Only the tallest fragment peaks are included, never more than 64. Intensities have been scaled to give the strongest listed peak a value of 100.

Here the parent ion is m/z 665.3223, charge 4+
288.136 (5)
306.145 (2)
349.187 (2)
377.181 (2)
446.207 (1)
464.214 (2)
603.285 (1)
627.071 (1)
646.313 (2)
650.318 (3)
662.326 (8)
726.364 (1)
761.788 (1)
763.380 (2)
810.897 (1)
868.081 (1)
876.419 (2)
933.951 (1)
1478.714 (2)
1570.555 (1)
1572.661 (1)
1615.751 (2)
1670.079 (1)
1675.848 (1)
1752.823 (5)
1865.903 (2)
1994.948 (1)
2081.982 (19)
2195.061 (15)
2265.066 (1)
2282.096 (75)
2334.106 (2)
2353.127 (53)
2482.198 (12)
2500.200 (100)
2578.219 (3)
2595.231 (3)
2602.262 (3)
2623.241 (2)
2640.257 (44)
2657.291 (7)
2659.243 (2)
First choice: GTFASLSELHC(+57.02)DK(+86.04)LHVDPENFR (prob. 0.85)
Modifications: carbamidomethylation on C11 and hydroxyisobutyrylation on K13; Calculated mass: 2657.2544 Da; Precursor mass error: +2.1 ppm; Cleavages seen: 11 of 21; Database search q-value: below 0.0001; Neutral mass: 2657.260 Da; Residues whose order the peaks leave open: G1-T2, C11-H15, V16-D17, P18-R22
Marked peaks: 288.136 [b3-H2O]; 306.145 [b3]; 349.187 [a4]; 377.181 [b4]; 446.207 [b5-H2O]; 464.214 [b5]; 603.285 [internal-C(+57.02)DK(+86.04)L]; 646.313 [b7-H2O]; 662.326 [y5]; 876.419 [y7]; 1615.751 [y12]; 1752.823 [y13]; 1865.903 [y14]; 1994.948 [y15]; 2081.982 [y16]; 2195.061 [y17]; 2265.066 [y18-NH3]; 2282.096 [y18]; 2353.127 [y19]; 2482.198 [y20-H2O]; 2500.200 [y20]

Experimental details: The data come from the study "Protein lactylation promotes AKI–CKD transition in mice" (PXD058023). The sample was prepared from Mus musculus. Sample details: material: kidney. The sample was digested using trypsin. Source instrument: timsTOF Pro. Note that fragments of known charge are reported as if singly charged.